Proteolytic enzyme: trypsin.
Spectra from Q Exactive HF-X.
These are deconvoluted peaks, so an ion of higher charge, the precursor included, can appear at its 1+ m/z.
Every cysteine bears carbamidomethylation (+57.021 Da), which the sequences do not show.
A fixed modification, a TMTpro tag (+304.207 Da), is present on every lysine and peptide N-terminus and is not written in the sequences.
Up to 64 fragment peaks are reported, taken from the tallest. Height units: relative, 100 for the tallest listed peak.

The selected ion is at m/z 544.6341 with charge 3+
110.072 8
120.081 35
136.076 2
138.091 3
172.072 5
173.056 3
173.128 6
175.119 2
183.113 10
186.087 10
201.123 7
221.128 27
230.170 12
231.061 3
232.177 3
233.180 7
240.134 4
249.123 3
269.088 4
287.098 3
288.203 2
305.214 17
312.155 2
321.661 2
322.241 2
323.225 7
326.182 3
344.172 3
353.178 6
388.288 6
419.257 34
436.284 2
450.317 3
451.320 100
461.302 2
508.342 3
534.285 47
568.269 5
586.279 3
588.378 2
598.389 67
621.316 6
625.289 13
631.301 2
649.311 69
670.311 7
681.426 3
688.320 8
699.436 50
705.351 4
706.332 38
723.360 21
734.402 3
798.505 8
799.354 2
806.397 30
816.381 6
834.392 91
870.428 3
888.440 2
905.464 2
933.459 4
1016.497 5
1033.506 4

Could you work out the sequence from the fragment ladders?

Precursor record: m/z 544.6341 | charge 3+ | neutral mass 1630.880 Da.

y ladder, starting at 19.018 for water plus a proton, read from the C-terminus:
y1 451.320: +432.302 = K(+304.21)
y2 598.389: +147.069 = F
y3 699.436: +101.047 = T
y4 798.505: +99.069 = V
Beyond the last y ion, up to the whole peptide (MH+): 833.38 = a gap that this step does not resolve

b series from the N-terminal end, starting value H+ (1.007):
b1 419.257: +418.250 = N with the terminal +304.21
b2 534.285: +115.028 = D
b3 649.311: +115.026 = D
b4 706.332: +57.021 = G
b5 834.392: +128.060 = Q
b6 933.459: +99.067 = V
Remaining mass between the last b ion and MH+ - H2O: 680.42 = a gap that this step does not resolve

Matched peptide: NDDGQVTFK. Calculated mass: 1630.881 Da.

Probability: 99%
Fragment assignments: [(120.081, "immonium F"), (173.056, "internal DG"), (173.128, "internal VT-CO"), (183.113, "internal VT-H2O"), (186.087, "internal GQ"), (201.123, "internal VT"), (221.128, "internal TF-CO"), (231.061, "internal DD"), (249.123, "internal TF"), (305.214, "intact tag"), (419.257, "b1"), (451.320, "y1"), (534.285, "b2"), (598.389, "y2"), (621.316, "a3"), (631.301, "b3-H2O"), (649.311, "b3"), (681.426, "y3-H2O"), (688.320, "b4-H2O"), (699.436, "y3"), (706.332, "b4"), (798.505, "y4"), (806.397, "a5"), (816.381, "b5-H2O"), (834.392, "b5"), (905.464, "a6"), (933.459, "b6"), (1016.497, "b7-H2O")]